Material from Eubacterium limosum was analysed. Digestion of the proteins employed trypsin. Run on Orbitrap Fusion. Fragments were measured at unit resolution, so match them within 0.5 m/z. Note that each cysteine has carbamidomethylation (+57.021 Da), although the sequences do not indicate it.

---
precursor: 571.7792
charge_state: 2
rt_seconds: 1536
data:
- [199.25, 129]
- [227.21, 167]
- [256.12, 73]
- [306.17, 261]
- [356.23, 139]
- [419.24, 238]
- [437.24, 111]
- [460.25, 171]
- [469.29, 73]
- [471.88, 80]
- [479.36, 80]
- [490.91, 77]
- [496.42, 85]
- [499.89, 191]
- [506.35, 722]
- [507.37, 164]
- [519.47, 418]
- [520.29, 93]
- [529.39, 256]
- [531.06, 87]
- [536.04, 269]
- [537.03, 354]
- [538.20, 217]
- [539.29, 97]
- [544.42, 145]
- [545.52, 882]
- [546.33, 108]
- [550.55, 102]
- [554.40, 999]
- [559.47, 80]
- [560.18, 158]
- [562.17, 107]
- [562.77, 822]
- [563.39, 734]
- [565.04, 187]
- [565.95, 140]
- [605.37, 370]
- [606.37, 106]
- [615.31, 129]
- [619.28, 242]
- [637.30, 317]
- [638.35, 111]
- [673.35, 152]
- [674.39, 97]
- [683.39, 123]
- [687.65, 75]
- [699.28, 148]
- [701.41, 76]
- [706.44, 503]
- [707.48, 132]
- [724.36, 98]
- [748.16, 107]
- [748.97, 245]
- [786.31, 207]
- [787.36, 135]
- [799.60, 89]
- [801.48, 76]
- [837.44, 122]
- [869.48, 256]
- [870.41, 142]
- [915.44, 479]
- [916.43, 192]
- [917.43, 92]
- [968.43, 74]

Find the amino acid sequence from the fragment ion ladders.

Since the precursor at m/z 571.7792 has charge 2+, its neutral mass is 1141.544 Da.

y series from the C-terminal end, starting value H2O + H+ (19.018):
y2 306.17: +287.15 = a gap consistent with M + R, or T + W
y3 419.24: +113.07 = L/I
y4 506.35: +87.11 = S
y5 605.37: +99.02 = V
y6 706.44: +101.07 = T
y7 869.48: +163.04 = Y
How far from the last y ion to MH+? 273.07 = a gap consistent with C(+57.02) + L/I, or S + W

b ladder, starting at 1.007 for a proton, read from the N-terminus:
b(n) 437.24: +436.23 = a stretch of undetermined residues
b(n) 637.30: +200.06 = a gap consistent with A + E, or L/I + S, or T + V
b(n) 724.36: +87.06 = S
b(n) 837.44: +113.08 = L/I
b(n) 968.43: +130.99 = M
Beyond the last b ion, up to the whole peptide (MH+, less water): 156.11 = R

These singly charged ions give only part of the sequence: [gap 273.07]YTVSLMR. I and L are not distinguished.

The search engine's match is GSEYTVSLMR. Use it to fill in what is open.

The gap of 273.07 is GSE, calculated 273.096.
Peptide mass: 1141.544 Da (calculated).

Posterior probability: 0.99
Fragment annotation:
| m/z | ion |
|---|---|
| 256.12 | b(3)-H2O |
| 306.17 | y(2) |
| 419.24 | y(3) |
| 437.24 | b(4) |
| 490.91 | y(8)-H2O²⁺ |
| 499.89 | y(8)²⁺ |
| 506.35 | y(4) |
| 507.37 | y(4) iso1 |
| 562.77 | p-H2O²⁺ |
| 605.37 | y(5) |
| 606.37 | y(5) iso1 |
| 619.28 | b(6)-H2O |
| 637.30 | b(6) |
| 638.35 | b(6) iso1 |
| 706.44 | y(6) |
| 707.48 | y(6) iso1 |
| 724.36 | b(7) |
| 837.44 | b(8) |
| 869.48 | y(7) |
| 870.41 | y(7) iso1 |
| 968.43 | b(9) |